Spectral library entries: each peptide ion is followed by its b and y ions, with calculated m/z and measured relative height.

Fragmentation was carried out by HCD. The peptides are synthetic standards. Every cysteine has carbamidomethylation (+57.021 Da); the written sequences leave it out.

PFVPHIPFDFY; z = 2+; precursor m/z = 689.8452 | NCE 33
182.081  3999 <y1>
245.128  9999 <b2>
289.658  600 <b5^2>
329.150  3999 <y2>
344.197  2600 <b3>
346.200  600 <b6^2>
394.726  300 <b7^2>
441.250  400 <b4>
444.177  300 <y3>
525.774  3300 <b9^2>
578.309  4699 <b5>
688.298  5898 <y5>
691.393  7001 <b6>
801.382  700 <y6>
935.514  300 <b8>
938.441  500 <y7>
1035.493  1800 <y8>
1050.541  2600 <b9>
1134.562  600 <y9>
1197.609  600 <b10>
1281.630  200 <y10>

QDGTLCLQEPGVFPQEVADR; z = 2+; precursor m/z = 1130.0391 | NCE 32
175.119  1400 <y1>
290.146  300 <y2>
361.183  1300 <y3>
460.251  800 <y4>
515.246  1200 <b5>
589.294  700 <y5>
675.277  300 <b6>
788.361  500 <b7>
814.405  5297 <y7>
961.474  3798 <y8>
1045.462  800 <b9>
1117.564  700 <y10>
1214.616  9999 <y11>
1343.659  1700 <y12>
1471.718  900 <y13>
1584.802  600 <y14>

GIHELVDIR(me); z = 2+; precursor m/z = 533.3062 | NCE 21
189.135  600 <y1>
302.219  9999 <y2>
308.172  1899 <b3>
417.246  500 <y3>
437.214  1300 <b4>
448.253  8100 <y7^2>
516.314  1100 <y4>
550.298  1200 <b5>
629.398  1400 <y5>
649.367  800 <b6>
758.441  2400 <y6>
764.394  6801 <b7>
877.478  200 <b8>
895.500  300 <y7>

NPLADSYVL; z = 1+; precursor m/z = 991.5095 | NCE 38
212.103  5947 <b2>
231.170  380 <y2>
325.187  9999 <b3>
396.224  2405 <b4>
511.251  1645 <b5>
598.283  1139 <b6>
761.346  127 <b7>

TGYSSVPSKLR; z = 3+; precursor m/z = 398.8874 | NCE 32
159.076  1000 <b2>
175.119  800 <y1>
288.203  300 <y2>
300.695  3200 <y5^2>
322.140  200 <b3>
350.229  300 <y6^2>
416.298  500 <y3>
437.261  600 <y8^2>
503.330  1800 <y4>
518.793  100 <y9^2>
600.383  9999 <y5>
699.451  600 <y6>
786.483  1000 <y7>
873.515  1200 <y8>

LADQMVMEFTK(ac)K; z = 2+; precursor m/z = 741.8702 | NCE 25
147.113  1100 <y1>
185.128  2300 <b2>
300.155  1700 <b3>
317.218  1300 <y2>
418.266  1999 <y3>
428.214  1800 <b4>
559.254  2500 <b5>
565.334  4299 <y4>
592.296  800 <y9^2>
658.323  2099 <b6>
685.328  300 <y11^2>
694.377  3300 <y5>
789.363  700 <b7>
825.417  9999 <y6>
918.406  600 <b8>
924.486  7997 <y7>
1055.526  5400 <y8>
1065.474  300 <b9>
1166.522  600 <b10>
1183.585  1500 <y9>
1298.612  3401 <y10>
1369.649  800 <y11>

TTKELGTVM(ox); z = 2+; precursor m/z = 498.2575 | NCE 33
166.053  9999 <y1>
203.103  500 <b2>
265.122  1700 <y2>
331.198  200 <b3>
423.191  200 <y4>
460.240  900 <b4>
536.275  100 <y5>
573.324  500 <b5>
630.346  400 <b6>
731.393  700 <b7>
793.412  800 <y7>
830.462  400 <b8>
894.460  100 <y8>